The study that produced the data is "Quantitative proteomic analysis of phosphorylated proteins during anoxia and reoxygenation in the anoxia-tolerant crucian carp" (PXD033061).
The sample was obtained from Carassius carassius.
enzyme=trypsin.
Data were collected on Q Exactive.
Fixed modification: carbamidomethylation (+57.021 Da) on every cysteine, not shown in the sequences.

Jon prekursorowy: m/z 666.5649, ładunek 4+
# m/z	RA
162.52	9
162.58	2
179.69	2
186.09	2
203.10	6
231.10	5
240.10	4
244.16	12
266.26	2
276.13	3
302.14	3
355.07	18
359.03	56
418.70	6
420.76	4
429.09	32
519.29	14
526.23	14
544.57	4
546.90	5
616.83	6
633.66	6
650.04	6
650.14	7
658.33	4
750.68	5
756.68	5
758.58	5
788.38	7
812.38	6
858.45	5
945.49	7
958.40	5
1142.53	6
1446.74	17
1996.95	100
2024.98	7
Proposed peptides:
1. TEALKDEDDAETGLTDTEKEVEPK - probable, 90%
PTMs: none
Error: -1.5 ppm
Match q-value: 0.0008
Measured neutral mass: 2662.230 Da
Ion assignments: 203.10 [a2], 231.10 [b2], 244.16 [y2], 302.14 [b3], 658.33 [b6], 788.38 [y14(2+)], 858.45 [y7], 1446.74 [y13]